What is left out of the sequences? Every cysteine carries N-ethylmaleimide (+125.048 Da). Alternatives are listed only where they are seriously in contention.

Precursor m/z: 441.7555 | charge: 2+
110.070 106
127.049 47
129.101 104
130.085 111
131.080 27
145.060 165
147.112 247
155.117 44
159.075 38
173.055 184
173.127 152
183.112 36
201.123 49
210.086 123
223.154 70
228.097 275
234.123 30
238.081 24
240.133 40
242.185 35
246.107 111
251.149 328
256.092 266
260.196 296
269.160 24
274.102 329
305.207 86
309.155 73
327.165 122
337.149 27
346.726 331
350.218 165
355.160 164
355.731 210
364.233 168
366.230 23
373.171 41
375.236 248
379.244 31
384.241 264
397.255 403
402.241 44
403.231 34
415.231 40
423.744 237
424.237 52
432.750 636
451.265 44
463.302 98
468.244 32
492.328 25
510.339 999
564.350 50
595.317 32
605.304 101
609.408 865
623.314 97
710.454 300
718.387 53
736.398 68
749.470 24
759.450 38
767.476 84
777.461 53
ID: DGTVLHLK
P(correct): 0.99
Also possible: none found
Error: -0.7 ppm; Explained intensity: 85%; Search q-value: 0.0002; Residues whose order the peaks leave open: none
Peak assignments: imm. H 110.07, y1-H2O 129.10, y1-NH3 130.09, internal GT-CO 131.08, a2 145.06, y1 147.11, internal GT 159.08, b2 173.06, internal TV-CO 173.13, internal TV-H2O 183.11, internal TV 201.12, internal LH-CO 223.15, y2-H2O 242.19, a3 246.11, internal LH 251.15, b3-H2O 256.09, y2 260.20, b3 274.10, y5++ 305.21, y6-H2O++ 346.73, internal VLH 350.22, b4-H2O 355.16, y6++ 355.73, internal LHL 364.23, b4 373.17, y7-H2O++ 375.24, y3-H2O 379.24, y7++ 384.24, y3 397.26, prec-H2O++ 432.75, internal TVLH 451.27, internal VLHL 463.30, b5-H2O 468.24, y4-H2O 492.33, y4 510.34, a6 595.32, b6-H2O 605.30, y5 609.41, b6 623.31, y6 710.45, b7-H2O 718.39, b7 736.40, y7-H2O 749.47, y7 767.48

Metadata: Species in the dataset: Yarrowia lipolytica and Rhodotorula toruloides. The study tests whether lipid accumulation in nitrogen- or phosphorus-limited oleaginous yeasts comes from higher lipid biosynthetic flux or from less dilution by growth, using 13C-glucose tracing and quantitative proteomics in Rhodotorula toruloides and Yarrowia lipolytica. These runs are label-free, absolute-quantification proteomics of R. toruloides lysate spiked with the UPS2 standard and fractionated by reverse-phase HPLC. Sample conditions: strain: IFO0880; material: cells; method: label-free data-dependent acquisition, Orbitrap Fusion Lumos. Digested with trypsin. For these spectra the fragmentation method was HCD.